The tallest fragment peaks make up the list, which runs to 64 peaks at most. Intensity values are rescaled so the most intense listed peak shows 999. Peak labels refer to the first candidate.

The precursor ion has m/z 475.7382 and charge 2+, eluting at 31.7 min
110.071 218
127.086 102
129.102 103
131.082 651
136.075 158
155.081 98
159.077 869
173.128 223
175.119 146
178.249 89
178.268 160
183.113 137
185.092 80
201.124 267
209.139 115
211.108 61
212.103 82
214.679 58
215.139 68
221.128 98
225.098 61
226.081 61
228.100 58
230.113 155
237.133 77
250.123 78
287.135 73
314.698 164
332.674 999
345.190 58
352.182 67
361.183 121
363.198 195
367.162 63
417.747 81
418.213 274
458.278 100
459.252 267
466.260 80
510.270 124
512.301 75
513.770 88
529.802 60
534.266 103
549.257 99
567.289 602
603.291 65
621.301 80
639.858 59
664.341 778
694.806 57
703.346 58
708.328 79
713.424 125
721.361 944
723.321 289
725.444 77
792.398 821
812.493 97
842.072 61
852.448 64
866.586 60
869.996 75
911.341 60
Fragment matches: 175.119 [y1] | 363.198 [y3] | 510.270 [y4] | 567.289 [y5] | 664.341 [y6] | 332.674 [y6^2] | 721.361 [y7] | 361.183 [y7^2] | 792.398 [y8] | 159.077 [b2] | 230.113 [b3] | 287.135 [b4] | 345.190 [y3-18] | 703.346 [y7-18] | 352.182 [y7-18^2] | 212.103 [b3-18] | 131.082 [a2] | 127.086 [internal-GP-28] | 155.081 [internal-GP]
Candidate sequences: {"SAAGPGFTSR": "99%"}
Modifications: none
Chemical formula: C40H63N13O14
Monoisotopic mass: 949.4617 Da
Intensity explained: 59%
Bond coverage: 7 of 9
From protein: Transcription factor 20 (TCF20, Q9UGU0)
Location: 686-695
Organism: Homo sapiens
Precursor neutral mass: 949.462 Da
Stretches of unproven order: S1-A2, T8-S9

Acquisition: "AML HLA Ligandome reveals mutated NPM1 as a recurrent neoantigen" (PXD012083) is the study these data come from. The sample is from Homo sapiens. No enzymatic digestion preceded the measurement of these peptides. Fragmentation method: HCD.